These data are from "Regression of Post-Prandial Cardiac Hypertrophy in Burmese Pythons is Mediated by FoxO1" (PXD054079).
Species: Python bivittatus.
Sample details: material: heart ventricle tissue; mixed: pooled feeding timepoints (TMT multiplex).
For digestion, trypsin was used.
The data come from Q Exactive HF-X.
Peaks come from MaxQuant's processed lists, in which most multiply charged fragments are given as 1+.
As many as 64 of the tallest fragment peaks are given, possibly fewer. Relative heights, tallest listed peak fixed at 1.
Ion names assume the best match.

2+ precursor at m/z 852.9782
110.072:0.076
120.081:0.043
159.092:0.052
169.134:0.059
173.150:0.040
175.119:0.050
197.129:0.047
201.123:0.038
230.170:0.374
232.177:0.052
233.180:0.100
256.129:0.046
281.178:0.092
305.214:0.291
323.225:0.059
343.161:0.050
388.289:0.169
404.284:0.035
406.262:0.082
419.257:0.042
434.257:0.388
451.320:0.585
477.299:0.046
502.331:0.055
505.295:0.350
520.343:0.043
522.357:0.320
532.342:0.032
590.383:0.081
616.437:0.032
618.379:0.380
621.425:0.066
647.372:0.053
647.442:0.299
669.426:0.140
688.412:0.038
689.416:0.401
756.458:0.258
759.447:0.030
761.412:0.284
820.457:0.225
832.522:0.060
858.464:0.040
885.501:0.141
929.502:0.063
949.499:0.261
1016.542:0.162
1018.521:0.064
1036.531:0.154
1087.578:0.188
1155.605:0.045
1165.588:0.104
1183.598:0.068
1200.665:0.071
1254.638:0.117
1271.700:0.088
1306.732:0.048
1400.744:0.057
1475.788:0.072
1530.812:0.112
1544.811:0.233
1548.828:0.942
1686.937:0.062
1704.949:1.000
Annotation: prec 1704.95 | y1 451.32 | b4 689.42 | b1 434.26 | b3 618.38 | b2 505.30 | y2 522.36 | cleaved tag 305.21 | b6 949.50 | y4 756.46 | b5 820.46 | y7 1087.58 | y6 1016.54 | b7 1036.53 | y5 885.50 | y3 669.43 | b9 1254.64 | b8-H2O 1165.59 | y9 1271.70 | a1 406.26 | a3 590.38 | y8 1200.67 | b8 1183.60 | b7-H2O 1018.52 | a2 477.30 | a8 1155.61 | imm. F 120.08
Rank 1: [+304.2071]-EALAMESFAK[+304.2071], 99%
Formula: C64[13C]14H127N13[15N]4O22S
Calculated monoisotopic mass: 1703.9413 Da
Error: +0.3 ppm
Bonds covered: 9 of 9
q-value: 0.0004
Source protein: T-complex protein 1 subunit beta (CCT2, A0A9F2MXC5)
Measured neutral mass: 1703.942 Da